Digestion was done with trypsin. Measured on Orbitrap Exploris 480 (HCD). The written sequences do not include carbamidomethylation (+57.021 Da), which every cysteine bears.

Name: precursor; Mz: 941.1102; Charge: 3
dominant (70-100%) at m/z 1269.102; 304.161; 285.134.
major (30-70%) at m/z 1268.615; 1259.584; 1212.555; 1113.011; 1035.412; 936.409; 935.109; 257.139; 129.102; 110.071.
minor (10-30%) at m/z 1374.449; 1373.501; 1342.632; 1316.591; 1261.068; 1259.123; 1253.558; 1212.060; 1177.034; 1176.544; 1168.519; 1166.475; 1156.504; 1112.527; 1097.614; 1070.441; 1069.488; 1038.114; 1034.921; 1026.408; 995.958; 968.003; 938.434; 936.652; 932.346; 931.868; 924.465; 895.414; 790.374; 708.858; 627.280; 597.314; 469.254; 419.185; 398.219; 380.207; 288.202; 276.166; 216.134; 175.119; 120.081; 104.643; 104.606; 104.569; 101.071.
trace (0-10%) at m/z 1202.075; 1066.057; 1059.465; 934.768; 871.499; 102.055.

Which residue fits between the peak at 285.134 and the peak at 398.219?
gap=113.085; residue=leucine or isoleucine (L/I); residue mass=113.084

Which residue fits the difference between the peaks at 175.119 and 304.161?
Delta = 129.042; match: glutamate (E) (residue mass 129.043).

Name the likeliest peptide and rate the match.
- HFLAQSFN[Deamidated]TNEDTAEKLRSPDDER	fairly high
- HFLAQSFNTN[Deamidated]EDTAEKLRSPDDER	very low

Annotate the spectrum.
1269.102,y22++
304.161,y2
285.134,b2
110.071,imm(H)
1212.555,y21++
1259.584,b22++
935.109,prec-H2O+++
1113.011,y19++
257.139,a2
1342.632,y23++
175.119,y1
1177.034,y20++
469.254,b4
380.207,b3-H2O
398.219,b3
1168.519,y20-NH3++
1069.488,y18++
708.858,y12++
938.434,y16++
597.314,b5
995.958,y17++
419.185,y3
101.071,imm(Q)
120.081,imm(F)
102.055,imm(E)
1202.075,b21++

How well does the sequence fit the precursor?
The deviation from the calculated m/z of 941.1056 is +4.8 ppm.